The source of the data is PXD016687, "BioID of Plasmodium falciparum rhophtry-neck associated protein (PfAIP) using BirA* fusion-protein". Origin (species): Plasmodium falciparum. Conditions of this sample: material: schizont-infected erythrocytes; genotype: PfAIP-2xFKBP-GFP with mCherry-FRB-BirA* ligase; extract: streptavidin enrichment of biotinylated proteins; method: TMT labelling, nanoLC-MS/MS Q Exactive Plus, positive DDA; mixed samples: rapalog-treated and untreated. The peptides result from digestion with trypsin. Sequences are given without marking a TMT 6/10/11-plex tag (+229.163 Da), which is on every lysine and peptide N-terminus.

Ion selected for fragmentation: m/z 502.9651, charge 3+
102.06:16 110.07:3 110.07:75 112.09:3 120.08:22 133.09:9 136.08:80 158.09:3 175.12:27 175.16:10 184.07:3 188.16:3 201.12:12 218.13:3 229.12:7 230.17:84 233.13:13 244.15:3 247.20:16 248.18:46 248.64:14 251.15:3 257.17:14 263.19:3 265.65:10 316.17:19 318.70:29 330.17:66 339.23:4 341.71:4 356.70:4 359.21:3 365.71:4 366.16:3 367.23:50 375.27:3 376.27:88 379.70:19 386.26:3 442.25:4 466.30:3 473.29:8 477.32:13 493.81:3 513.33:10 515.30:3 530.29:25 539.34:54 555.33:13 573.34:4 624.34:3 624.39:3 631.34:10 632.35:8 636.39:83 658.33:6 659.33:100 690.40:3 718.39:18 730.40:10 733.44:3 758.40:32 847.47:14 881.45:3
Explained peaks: 102.06 is immonium E | 110.07 is immonium H | 136.08 is immonium Y | 201.12 is internal EV-CO | 229.12 is internal EV | 230.17 is whole tag | 265.65 is b2++ | 318.70 is y3++ | 330.17 is b3++ | 339.23 is a1 | 367.23 is b1 | 376.27 is y1 | 379.70 is b4++ | 530.29 is b2 | 539.34 is y2 | 631.34 is a3 | 636.39 is y3 | 659.33 is b3 | 730.40 is a4 | 758.40 is b4
Match: HYEVLPYK, probability 0.99
Modified residues: only the fixed ones | Formula: C67[13C]8H113N13[15N]2O17 | Monoisotopic mass: 1505.8648 Da | Mass error: +5.7 ppm | Matched intensity: 70% | Bonds covered: 7 of 7 | Organism: Plasmodium falciparum | Cleavage: one end was not made by the enzyme